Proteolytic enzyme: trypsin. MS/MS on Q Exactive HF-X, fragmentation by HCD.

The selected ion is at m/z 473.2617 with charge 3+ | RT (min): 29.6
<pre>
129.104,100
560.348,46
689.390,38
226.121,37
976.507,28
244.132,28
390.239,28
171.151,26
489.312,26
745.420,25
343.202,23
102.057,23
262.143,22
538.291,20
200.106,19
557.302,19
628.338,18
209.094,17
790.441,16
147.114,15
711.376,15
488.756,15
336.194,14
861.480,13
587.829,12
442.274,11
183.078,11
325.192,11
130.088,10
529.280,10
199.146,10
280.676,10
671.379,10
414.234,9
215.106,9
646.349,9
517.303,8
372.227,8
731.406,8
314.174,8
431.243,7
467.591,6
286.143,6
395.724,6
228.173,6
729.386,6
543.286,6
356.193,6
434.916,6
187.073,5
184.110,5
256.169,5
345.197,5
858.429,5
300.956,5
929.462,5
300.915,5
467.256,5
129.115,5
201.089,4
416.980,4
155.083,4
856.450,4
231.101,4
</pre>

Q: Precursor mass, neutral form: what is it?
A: Using (m/z − 1.00728) × 3, the mass is 1416.763 Da.

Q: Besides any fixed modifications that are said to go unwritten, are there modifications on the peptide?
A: Negative.

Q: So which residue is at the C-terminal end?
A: K, that is, lysine.

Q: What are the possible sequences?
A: DKVVDATEAVKDK (confident, 99%)

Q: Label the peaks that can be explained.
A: 147.11 y1, 262.14 y2, 390.24 y3, 489.31 y4, 560.35 y5, 280.68 y5^2, 689.39 y6, 345.20 y6^2, 790.44 y7, 395.72 y7^2, 861.48 y8, 431.24 y8^2, 976.51 y9, 488.76 y9^2, 538.29 y10^2, 587.83 y11^2, 434.92 y12^3, 244.13 b2, 343.20 b3, 442.27 b4, 557.30 b5, 628.34 b6, 729.39 b7, 858.43 b8, 929.46 b9, 129.10 y1-H2O, 130.09 y1-NH3, 372.23 y3-H2O, 671.38 y6-H2O, 336.19 y6-H2O^2, 226.12 b2-H2O, 325.19 b3-H2O, 711.38 b7-H2O, 356.19 b7-H2O^2, 467.26 p-H2O^3, 467.59 p-NH3^3, 171.15 internal VV-CO, 183.08 internal EA-H2O, 187.07 internal DA, 199.15 internal VV, 201.09 internal EA, 215.11 internal VD, 228.17 internal KV, 231.10 internal TE, 286.14 internal VDA, 314.17 internal VVD, 102.06 imm E